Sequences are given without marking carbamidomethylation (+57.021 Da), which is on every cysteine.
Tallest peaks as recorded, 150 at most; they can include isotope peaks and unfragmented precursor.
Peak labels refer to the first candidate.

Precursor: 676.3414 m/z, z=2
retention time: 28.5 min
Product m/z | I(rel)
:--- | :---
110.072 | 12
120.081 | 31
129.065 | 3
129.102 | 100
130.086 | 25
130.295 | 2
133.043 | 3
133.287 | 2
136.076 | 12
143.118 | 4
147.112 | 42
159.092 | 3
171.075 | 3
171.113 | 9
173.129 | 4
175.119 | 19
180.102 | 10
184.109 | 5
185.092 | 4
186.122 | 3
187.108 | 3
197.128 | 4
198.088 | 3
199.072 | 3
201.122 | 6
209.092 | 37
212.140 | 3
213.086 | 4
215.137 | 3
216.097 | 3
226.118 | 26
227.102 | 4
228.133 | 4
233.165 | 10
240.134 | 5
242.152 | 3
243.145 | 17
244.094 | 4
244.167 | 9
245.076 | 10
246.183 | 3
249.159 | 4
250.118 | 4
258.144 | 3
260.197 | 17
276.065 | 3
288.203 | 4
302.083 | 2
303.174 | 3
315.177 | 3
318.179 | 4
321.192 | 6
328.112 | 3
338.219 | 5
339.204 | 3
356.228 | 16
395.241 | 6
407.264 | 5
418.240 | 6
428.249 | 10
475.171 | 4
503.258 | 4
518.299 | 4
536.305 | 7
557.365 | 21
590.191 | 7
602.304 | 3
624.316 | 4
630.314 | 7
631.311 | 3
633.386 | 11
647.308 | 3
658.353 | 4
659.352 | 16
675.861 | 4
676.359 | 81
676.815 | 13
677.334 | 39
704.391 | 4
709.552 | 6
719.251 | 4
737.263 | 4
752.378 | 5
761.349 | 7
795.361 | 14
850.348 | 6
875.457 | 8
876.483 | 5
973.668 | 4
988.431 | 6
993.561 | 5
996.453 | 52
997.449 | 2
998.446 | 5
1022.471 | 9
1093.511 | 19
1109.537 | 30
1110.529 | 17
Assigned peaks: y1 +K (147.11), y2 +I (260.20), y3 +F (407.26), y4 +E (536.31), y6 +TD (752.38), y8 +DE (996.45), y9 +I (1109.54), b2 +NK (243.15), b3 +I (356.23), y1-H2O (129.10), y1-NH3 (130.09), y4-H2O (518.30), b2-NH3 (226.12), b3-H2O (338.22), b3-NH3 (339.20), imm. F (120.08), y8 M+1 (997.45)
ID: NKIDETDEFIK (0.99)
Elemental formula: C59H94N14O22 | Precursor error: +1.1 ppm | Matched intensity: 38% | Bond coverage: 7 of 10 | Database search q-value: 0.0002 | Protein's organism: Apis mellifera

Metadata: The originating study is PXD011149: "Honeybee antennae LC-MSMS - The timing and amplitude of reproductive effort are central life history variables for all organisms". Material from Apis mellifera was analysed. The digesting enzyme was trypsin. Measured on Q Exactive.